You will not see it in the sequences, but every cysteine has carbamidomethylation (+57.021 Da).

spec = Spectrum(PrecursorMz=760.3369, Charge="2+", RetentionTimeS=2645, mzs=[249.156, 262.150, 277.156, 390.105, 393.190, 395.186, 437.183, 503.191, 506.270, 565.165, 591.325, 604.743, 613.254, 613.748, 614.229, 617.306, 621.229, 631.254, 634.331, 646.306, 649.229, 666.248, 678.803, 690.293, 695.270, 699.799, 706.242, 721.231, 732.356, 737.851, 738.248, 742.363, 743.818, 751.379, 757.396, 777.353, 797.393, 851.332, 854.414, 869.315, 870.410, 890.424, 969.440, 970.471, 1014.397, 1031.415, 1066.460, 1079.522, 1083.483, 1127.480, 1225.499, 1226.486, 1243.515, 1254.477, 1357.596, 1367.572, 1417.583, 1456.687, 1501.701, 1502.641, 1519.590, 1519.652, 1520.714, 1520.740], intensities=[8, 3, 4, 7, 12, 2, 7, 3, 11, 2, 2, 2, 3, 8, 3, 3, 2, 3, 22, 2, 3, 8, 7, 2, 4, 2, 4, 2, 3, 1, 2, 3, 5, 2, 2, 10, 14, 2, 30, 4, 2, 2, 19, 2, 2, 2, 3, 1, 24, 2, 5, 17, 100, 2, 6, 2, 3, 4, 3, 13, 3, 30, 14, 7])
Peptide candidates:
- YICNDGYQIMSR | confident
Modified residues: only the fixed ones | Chemical formula: C64H98N18O21S2 | Calculated monoisotopic mass: 1518.6595 Da | Backbone bonds with an ion: 10 of 11 | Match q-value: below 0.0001 | Measured neutral mass: 1518.659 Da | Order not shown by the fragments: S11-R12
Peak annotations: 262.150: y(2); 393.190: y(3); 506.270: y(4); 634.331: y(5); 797.393: y(6); 854.414: y(7); 969.440: y(8); 1083.483: y(9); 1243.515: y(10); 678.803: y(11)++; 277.156: b(2); 437.183: b(3); 666.248: b(5); 1014.397: b(8); 1127.480: b(9); 617.306: y(5)-NH3; 1066.460: y(9)-NH3; 1225.499: y(10)-H2O; 1226.486: y(10)-NH3; 613.254: y(10)-H2O++; 613.748: y(10)-NH3++; 649.229: b(5)-NH3; 706.242: b(6)-NH3; 869.315: b(7)-NH3; 249.156: a(2); 1519.652: parent; 390.105: CND internal; 503.191: ICND internal

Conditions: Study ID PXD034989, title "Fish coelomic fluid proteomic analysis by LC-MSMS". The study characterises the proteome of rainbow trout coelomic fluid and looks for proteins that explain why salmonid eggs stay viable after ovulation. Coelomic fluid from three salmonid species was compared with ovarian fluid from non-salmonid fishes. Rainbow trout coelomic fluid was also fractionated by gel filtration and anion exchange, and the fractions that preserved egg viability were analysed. The enzyme used for digestion was trypsin. The measurements were made on timsTOF Pro.